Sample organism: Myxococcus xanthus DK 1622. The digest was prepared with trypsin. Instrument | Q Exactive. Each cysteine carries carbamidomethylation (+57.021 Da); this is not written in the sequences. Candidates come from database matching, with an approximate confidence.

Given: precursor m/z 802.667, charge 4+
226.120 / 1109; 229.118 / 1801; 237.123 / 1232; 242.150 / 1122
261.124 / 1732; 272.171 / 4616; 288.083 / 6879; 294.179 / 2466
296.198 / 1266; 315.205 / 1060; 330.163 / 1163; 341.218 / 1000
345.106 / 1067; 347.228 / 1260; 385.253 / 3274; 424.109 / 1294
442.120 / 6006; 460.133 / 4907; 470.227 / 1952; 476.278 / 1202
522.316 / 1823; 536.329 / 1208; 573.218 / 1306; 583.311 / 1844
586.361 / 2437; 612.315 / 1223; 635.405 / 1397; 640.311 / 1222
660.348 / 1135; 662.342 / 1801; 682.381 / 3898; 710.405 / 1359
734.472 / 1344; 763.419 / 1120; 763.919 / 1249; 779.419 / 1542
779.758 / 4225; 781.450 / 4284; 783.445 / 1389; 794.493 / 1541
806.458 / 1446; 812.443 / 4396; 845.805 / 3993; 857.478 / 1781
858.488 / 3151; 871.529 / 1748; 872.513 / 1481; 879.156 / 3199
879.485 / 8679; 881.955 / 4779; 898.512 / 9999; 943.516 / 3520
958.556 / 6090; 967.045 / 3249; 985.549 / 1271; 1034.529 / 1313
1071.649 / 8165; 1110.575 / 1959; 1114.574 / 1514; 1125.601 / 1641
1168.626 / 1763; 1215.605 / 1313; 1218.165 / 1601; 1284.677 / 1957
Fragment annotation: y(2) at 272.171 | y(3) at 385.253 | y(4) at 522.316 | y(5) at 635.405 | y(6) at 734.472 | y(7) at 871.529 | y(8) at 958.556 | y(9) at 1071.649 | y(9) 2+ at 536.329 | y(14) 2+ at 806.458 | y(16) 2+ at 898.512 | y(17) 2+ at 967.045 | y(21) 2+ at 1168.626 | y(21) 3+ at 779.419 | y(22) 2+ at 1218.165 | y(22) 3+ at 812.443 | y(24) 3+ at 879.156 | b(3) at 288.083 | b(4) at 345.106 | b(5) at 460.133 | b(6) at 573.218 | b(5)-H2O at 442.120 | int. DI at 229.118 | y(21) 3+ isotope at 779.758 | y(24) 3+ isotope at 879.485
Leading candidate: GDDGDITVVSSTQHPSEVQAIISHVLHLPR
Match confidence: 0.99
Modified residues: none; Species: Myxococcus xanthus; Observed mass: 3206.639 Da